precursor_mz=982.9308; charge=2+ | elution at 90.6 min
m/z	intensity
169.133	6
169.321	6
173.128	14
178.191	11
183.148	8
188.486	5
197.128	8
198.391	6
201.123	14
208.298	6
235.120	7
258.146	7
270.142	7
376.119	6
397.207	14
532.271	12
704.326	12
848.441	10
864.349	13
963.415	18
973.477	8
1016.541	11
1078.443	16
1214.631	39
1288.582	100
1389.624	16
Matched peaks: 173.128 a2+, 201.123 b2+, 376.119 MDE internal, 532.271 y4+, 704.326 y6+, 864.349 y7+, 963.415 y8+, 1078.443 y9+, 1288.582 y11+, 1389.624 y12+
Ranking: {"SLMDETPLDVC[Carbamidomethyl]GDEEVR": "very strong"}
PTMs: carbamidomethylation on C11 | Theoretical neutral mass: 1963.8503 Da | Mass error: -1.7 ppm | Bond coverage: 8 of 16 | Protein's organism: Homo sapiens | Observed mass: 1963.847 Da

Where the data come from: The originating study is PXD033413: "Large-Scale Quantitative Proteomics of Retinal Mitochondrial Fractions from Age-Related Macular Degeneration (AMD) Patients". The sample comes from Homo sapiens. Sample conditions: material: retinal pigment epithelium, organelle-enriched fraction; clinical group: early AMD (Minnesota Grading System stage 2). Digestion enzyme: trypsin. Mass spectrometer: Orbitrap Fusion Lumos.